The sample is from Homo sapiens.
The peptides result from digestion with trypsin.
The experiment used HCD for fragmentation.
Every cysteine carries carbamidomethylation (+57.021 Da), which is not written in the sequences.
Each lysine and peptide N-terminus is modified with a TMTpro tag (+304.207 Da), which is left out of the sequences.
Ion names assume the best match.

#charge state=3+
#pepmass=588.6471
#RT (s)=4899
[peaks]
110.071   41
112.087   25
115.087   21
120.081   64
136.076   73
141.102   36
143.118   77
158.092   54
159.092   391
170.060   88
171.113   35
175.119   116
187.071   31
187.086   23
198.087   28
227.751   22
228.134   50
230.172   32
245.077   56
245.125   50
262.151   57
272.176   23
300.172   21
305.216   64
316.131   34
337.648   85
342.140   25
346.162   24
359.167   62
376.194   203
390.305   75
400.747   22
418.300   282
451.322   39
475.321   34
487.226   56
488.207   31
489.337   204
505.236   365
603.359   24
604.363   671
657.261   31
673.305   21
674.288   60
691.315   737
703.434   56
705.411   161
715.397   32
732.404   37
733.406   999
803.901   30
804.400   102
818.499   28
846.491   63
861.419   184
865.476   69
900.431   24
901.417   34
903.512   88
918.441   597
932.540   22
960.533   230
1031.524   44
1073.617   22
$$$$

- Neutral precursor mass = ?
  By the relation M = (m/z − 1.00728) × 3, M is 1762.919 Da.

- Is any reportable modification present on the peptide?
  No, there is none to report.

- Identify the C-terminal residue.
  R (arginine).

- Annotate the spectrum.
  b4 at 733.406; y5 at 691.315; b3 at 604.363; y8 at 918.441; W immonium at 159.092; y4 at 505.236; b1 at 418.300; b7 at 960.533; b2 at 489.337; y3 at 376.194; y7 at 861.419; a4 at 705.411; y1 at 175.119; y6 at 804.400; b6 at 903.512; y5-17^2 at 337.648; int(LG-28) at 143.118; a1 at 390.305; intact tag at 305.216; b5 at 846.491; y3-17 at 359.167; y5-17 at 674.288; y2 at 262.151; int(DE) at 245.077; y4-18 at 487.226; y1-17 at 158.092; int(LGG) at 228.134; y2-17 at 245.125; y9 at 1031.524; int(LG) at 171.113; int(WE) at 316.131; y8-17 at 901.417; b4-18 at 715.397; int(AD) at 187.071; y4-17 at 488.207; a5 at 818.499; R-17 immonium at 112.087; y5^2 at 346.162; y8-18 at 900.431; int(LW-28) at 272.176; b8 at 1073.617; a7 at 932.540; y5-18 at 673.305; int(LW) at 300.172

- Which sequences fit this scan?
  LADELGGLWENSR
Match confidence: 99%
Close rivals: none found

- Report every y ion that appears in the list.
  y1, y2, y3, y4, y5, y6, y7, y8 and y9.